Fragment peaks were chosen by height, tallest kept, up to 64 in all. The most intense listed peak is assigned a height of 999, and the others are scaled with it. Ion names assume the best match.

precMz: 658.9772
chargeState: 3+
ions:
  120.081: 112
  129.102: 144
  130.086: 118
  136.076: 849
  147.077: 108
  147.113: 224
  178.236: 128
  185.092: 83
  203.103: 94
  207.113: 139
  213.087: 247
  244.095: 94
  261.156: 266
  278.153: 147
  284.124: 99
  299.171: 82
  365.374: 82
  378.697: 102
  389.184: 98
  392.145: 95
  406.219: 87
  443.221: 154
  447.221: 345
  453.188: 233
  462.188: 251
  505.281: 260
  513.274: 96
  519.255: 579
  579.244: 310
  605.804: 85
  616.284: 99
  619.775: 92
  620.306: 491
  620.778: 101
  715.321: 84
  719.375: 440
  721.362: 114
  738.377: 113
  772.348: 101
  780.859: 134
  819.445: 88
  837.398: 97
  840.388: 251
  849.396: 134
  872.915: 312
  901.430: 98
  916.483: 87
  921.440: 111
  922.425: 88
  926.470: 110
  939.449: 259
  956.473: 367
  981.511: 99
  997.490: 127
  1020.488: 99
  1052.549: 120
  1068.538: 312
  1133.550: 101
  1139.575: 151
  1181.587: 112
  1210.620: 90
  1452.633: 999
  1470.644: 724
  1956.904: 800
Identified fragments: [(1452.633, "b13-H2O"), (136.076, "immonium Y"), (1470.644, "b13"), (620.306, "y5"), (719.375, "y6"), (872.915, "y15++"), (505.281, "y4"), (213.087, "b2-H2O"), (147.113, "y1"), (278.153, "y2"), (129.102, "y1-H2O"), (780.859, "y13++"), (1052.549, "y9"), (130.086, "y1-NH3"), (738.377, "b7-H2O"), (772.348, "y13-NH3++"), (981.511, "y8"), (284.124, "b3-H2O"), (389.184, "y3-NH3"), (837.398, "y14++"), (203.103, "a2"), (406.219, "y3"), (715.321, "y12-NH3++"), (299.171, "int ALN")]
Candidates:
#1 ETALNNLEAYVVDVQMK with a calcium ion in place of two protons (+37.947 Da) (unlocalised) - probable, 90%

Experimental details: Organisms in this study: Spodoptera frugiperda and Trichoplusia ni. Sample details: strain: High Five; material: cells; extract: tryptic peptides, high pH reversed-phase prefractionated; method: MaxQuant Andromeda peak list, HCD FTMS. The sample was digested using trypsin. Where isotope peaks gave a fragment's charge, it was converted to its singly charged m/z.